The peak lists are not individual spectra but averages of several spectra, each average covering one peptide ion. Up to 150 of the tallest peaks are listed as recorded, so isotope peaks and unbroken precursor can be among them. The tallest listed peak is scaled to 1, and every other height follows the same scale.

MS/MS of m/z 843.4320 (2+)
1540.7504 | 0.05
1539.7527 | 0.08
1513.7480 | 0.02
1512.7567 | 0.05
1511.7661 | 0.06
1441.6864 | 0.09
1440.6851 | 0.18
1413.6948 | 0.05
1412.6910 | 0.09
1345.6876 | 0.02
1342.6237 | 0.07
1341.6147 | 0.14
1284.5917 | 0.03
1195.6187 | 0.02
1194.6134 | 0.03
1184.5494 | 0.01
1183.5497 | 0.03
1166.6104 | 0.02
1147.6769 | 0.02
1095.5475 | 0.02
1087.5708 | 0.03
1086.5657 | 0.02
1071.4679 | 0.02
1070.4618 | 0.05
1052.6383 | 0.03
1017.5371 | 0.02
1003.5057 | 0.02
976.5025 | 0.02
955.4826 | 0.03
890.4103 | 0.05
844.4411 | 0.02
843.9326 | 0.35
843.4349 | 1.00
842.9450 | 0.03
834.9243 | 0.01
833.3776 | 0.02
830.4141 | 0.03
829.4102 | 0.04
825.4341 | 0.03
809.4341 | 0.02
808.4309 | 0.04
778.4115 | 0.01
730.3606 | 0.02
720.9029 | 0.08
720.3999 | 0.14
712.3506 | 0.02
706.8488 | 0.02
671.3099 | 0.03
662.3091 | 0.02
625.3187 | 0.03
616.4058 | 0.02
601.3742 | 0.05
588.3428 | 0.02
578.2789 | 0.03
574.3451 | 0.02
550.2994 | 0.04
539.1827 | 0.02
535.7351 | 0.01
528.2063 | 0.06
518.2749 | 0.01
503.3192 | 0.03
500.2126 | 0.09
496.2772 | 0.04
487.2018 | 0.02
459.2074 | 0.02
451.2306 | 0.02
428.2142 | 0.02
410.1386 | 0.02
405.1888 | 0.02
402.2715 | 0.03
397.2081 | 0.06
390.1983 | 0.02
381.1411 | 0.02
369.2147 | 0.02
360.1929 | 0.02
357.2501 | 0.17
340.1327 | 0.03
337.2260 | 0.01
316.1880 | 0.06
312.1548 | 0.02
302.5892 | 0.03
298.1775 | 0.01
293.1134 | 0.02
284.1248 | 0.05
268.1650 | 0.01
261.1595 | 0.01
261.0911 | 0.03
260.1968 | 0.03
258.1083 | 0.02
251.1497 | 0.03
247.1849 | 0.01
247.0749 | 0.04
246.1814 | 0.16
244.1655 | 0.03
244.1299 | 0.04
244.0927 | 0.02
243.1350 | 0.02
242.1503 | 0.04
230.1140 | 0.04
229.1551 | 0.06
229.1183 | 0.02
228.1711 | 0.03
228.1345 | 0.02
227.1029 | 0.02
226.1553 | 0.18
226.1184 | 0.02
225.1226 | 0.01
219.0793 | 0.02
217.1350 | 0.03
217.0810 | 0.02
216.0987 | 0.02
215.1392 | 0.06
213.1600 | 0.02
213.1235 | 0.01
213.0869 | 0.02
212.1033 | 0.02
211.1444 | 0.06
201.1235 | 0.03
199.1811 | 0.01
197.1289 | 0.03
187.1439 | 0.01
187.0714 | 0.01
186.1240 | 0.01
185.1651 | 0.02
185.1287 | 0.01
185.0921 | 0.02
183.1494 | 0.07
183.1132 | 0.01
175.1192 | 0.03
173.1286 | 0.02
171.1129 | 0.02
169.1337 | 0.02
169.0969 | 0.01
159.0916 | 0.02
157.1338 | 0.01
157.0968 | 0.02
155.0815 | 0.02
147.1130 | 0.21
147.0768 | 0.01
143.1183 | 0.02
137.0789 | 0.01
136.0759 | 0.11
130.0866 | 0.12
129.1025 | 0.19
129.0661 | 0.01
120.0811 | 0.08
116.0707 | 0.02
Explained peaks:
120.0811  imm(F)
129.1025  y1-H2O
130.0866  y1-NH3
136.0759  imm(Y)
137.0789  imm(Y) iso1
147.1130  y1
219.0793  a2
228.1711  y2-H2O
229.1551  y2-NH3
246.1814  y2
247.0749  b2
247.1849  y2 iso1
390.1983  EFL internal
402.2715  y4
410.1386  b3
503.3192  y5
535.7351  b8^2
539.1827  b4
574.3451  y10^2
616.4058  y6
662.3091  b11-H2O^2
671.3099  b11^2
720.3999  y12^2
720.9029  y12^2 iso1
834.9243  precursor-NH3^2
843.4349  precursor^2
843.9326  precursor^2 iso1
844.4411  precursor^2 iso2
1070.4618  b8
1071.4679  b8 iso1
1147.6769  y10
1183.5497  b9
1184.5494  b9 iso1
1284.5917  b10
1341.6147  b11
1342.6237  b11 iso1
1412.6910  a12
1413.6948  a12 iso1
1440.6851  b12
1441.6864  b12 iso1
1511.7661  a13
1512.7567  a13 iso1
1513.7480  a13 iso2
1539.7527  b13
1540.7504  b13 iso1
Shortlist:
1. MDYEFLRDITGVVK (0.99)
Modifications: none | Chemical formula: C76H120N18O23S | Share of listed intensity explained: 58% | Cleavages seen: 9 of 13 | Species: Escherichia coli | Residues whose order the peaks leave open: M1-D2, F5-D8

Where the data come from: Species: Escherichia coli. The fragments were produced by HCD.